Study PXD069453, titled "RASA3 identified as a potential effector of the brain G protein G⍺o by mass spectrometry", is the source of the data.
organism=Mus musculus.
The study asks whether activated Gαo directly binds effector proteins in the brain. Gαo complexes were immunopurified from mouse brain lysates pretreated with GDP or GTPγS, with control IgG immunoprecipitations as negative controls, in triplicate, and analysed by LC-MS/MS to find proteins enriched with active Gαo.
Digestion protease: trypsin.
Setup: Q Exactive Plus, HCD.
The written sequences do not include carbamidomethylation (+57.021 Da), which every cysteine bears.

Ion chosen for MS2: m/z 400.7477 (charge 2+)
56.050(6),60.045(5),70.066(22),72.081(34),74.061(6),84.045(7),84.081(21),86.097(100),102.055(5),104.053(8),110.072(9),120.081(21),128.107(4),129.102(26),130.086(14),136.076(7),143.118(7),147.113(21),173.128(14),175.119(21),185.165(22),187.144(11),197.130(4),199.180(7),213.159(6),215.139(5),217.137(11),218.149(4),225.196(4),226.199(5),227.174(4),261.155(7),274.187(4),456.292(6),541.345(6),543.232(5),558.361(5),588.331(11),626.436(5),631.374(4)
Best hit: VIDLVNK, toss-up
Ion assignments: 72.08 (immonium V), 84.08 (immonium K-NH3), 86.10 (immonium L/I), 129.10 (y1-H2O), 130.09 (y1-NH3), 147.11 (y1), 185.17 (a2), 213.16 (b2), 261.16 (y2), 588.33 (y5)